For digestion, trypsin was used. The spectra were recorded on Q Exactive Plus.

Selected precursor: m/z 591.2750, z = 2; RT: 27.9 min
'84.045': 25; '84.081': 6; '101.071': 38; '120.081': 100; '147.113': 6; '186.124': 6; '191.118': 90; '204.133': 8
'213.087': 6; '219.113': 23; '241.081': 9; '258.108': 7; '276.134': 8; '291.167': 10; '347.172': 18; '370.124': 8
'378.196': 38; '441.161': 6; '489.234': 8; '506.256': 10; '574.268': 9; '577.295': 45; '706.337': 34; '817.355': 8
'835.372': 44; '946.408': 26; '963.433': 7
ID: AFQEEAQSSGK [confident, 99%]
Calculated monoisotopic mass: 1180.5360 Da
Error: -0.5 ppm
Share of listed intensity explained: 94%
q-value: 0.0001
Neutral mass: 1180.535 Da
Order taken from the database: A1-F2
Peak identities: 84.045: Imm-E-H2O, 84.081: Imm-K-NH3, 101.071: Imm-Q, 120.081: Imm-F, 147.113: y1, 186.124: y2-H2O, 191.118: a2, 204.133: y2, 219.113: b2, 258.108: int QE, 276.134: int FQ, 291.167: y3, 347.172: b3, 378.196: y4, 489.234: y5-NH3, 506.256: y5, 577.295: y6, 706.337: y7, 817.355: y8-H2O, 835.372: y8, 946.408: y9-NH3, 963.433: y9